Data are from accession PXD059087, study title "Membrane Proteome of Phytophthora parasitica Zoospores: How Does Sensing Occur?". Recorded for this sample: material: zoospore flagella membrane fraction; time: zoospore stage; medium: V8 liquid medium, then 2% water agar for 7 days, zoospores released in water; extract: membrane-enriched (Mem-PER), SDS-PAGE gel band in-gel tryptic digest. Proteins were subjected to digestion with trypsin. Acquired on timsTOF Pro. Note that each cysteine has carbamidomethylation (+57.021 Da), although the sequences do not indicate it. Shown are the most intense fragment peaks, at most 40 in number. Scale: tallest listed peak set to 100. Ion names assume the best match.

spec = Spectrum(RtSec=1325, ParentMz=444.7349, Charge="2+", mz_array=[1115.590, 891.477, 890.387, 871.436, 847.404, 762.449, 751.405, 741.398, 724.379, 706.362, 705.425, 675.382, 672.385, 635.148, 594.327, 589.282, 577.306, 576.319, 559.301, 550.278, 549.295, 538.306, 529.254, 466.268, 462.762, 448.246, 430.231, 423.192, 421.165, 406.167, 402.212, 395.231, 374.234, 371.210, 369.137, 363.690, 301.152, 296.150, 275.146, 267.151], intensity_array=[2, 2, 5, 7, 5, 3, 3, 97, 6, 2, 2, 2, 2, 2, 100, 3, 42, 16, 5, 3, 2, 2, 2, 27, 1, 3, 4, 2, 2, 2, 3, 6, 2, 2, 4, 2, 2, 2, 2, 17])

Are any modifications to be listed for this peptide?
No reportable modification.

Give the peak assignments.
y3: 395.231
y4: 466.268
y5: 594.327
y6: 741.398
y5-H2O: 576.319
y5-NH3: 577.306
y6-NH3: 724.379
a2: 267.151
int(QAT): 301.152

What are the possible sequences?
FFQATFK, 99%

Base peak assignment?
m/z 594.327: y5, the last 5 residues (QATFK), charge 1+.

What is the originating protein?
Ribosome biogenesis protein NOP53 (AM587_10016602, A0A0W8CV90), residues 768 to 774; number of other genes with the same peptide: 1.

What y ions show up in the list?
y3, y4, y5 and y6.